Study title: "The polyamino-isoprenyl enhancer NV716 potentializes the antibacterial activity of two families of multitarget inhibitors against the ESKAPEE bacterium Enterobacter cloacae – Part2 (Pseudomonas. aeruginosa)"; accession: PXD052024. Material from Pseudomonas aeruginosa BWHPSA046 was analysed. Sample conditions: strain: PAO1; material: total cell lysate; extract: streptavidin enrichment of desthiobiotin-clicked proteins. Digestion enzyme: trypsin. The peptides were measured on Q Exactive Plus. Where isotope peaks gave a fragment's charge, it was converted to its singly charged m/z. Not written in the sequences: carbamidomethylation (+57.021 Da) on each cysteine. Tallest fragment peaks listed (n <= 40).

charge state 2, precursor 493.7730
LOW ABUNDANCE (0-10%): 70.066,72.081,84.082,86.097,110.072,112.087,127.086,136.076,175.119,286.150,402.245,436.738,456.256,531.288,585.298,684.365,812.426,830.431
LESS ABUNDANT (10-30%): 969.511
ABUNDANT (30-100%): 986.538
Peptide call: RALDEVQR (prob. 99%)
Theoretical neutral mass: 985.5305 Da; Neutral mass: 985.531 Da; Residues whose order the peaks leave open: A2-D4
Peak identities: 72.081 -> imm. V | 86.097 -> imm. L/I | 112.087 -> imm. R-NH3 | 175.119 -> y1+ | 286.150 -> y2-NH3+ | 402.245 -> y3+ | 456.256 -> b4+ | 531.288 -> y4+ | 585.298 -> b5+ | 684.365 -> b6+ | 812.426 -> b7+ | 830.431 -> y7+ | 986.538 -> precursor+